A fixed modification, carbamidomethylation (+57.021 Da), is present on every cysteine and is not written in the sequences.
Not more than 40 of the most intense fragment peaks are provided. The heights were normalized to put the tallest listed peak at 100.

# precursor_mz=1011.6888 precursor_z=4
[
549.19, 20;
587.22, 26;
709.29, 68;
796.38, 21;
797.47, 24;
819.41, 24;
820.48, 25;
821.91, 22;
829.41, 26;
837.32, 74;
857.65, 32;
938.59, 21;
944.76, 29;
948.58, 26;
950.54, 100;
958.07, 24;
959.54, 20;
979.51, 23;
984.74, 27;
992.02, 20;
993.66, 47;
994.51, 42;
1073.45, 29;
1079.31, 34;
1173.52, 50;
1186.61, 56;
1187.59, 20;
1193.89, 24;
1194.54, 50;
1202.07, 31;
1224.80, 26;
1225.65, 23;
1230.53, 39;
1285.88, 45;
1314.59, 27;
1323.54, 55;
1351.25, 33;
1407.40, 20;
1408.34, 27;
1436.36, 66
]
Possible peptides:
* EYM(ox)ETQM(ox)GPDYYYGRPYPQPAMIGPYVYDMETR (confidence 0.40)
* EYMETQM(ox)GPDYYYGRPYPQPAM(ox)IGPYVYDMETR (confidence 0.10)
* EYM(ox)ETQMGPDYYYGRPYPQPAM(ox)IGPYVYDMETR (confidence 0.10)
* something else (confidence 0.40)
Peak annotations (top candidate): 1173.52 -> y9; 587.22 -> y9++; 1230.53 -> y10; 821.91 -> y14++; 1285.88 -> b21++; 1351.25 -> b22++; 1436.36 -> b24++; 796.38 -> y6-H2O

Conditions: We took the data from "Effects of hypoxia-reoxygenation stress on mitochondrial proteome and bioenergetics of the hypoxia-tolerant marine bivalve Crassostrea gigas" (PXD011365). This sample is of Magallana gigas origin. The sample: material: gill mitochondria; extract: phosphoprotein-enriched mitochondrial proteins. Digestion protease: trypsin. Fragment masses are of low resolution, good to about 0.5 m/z.